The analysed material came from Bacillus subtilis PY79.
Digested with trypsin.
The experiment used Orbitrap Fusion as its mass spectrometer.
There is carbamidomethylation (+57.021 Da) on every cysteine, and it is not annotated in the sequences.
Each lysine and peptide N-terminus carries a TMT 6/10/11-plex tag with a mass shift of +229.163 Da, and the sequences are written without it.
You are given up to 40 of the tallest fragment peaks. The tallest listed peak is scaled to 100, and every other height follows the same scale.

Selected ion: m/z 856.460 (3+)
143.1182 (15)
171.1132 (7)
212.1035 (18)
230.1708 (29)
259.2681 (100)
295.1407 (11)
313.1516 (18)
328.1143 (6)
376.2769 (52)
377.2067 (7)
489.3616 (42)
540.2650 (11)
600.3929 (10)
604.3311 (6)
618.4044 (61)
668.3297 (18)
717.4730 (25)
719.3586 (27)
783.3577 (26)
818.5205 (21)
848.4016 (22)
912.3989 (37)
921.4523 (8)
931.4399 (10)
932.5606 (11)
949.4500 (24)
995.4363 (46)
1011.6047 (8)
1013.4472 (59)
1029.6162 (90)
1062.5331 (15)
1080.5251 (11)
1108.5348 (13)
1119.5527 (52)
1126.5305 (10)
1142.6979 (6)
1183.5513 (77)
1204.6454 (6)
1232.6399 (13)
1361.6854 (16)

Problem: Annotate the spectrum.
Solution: 376.2769 y1, 489.3616 y2, 618.4044 y3, 717.4730 y4, 818.5205 y5, 932.5606 y6, 1029.6162 y7, 1142.6979 y8, 377.2067 b1, 540.2650 b2, 668.3297 b3, 783.3577 b4, 912.3989 b5, 1013.4472 b6, 1126.5305 b7, 1183.5513 b8, 600.3929 y3-H2O, 1011.6047 y7-H2O, 604.3311 b3-CH4SO, 719.3586 b4-CH4SO, 848.4016 b5-CH4SO, 949.4500 b6-CH4SO, 995.4363 b6-H2O, 1062.5331 b7-CH4SO, 1119.5527 b8-CH4SO, 1232.6399 b9-CH4SO, 1361.6854 b10-CH4SO, 143.1182 internal-LG-CO, 171.1132 internal-LG, 212.1035 internal-PN, 295.1407 internal-PNT-H2O, 313.1516 internal-PNT, 230.1708 tag ion

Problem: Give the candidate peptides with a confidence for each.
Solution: M[+15.9949]YQDETLGIELPNTVELK
Confidence in the match: 99%

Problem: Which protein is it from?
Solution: Elongation factor P (efp, P49778), residues 115 to 132.

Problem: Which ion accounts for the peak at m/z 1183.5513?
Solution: m/z 1183.5513 corresponds to b8, i.e. the first 8 residues (MYQDETLG), charge 1+.

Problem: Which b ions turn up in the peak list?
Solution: b1, b2, b3, b4, b5, b6, b7 and b8.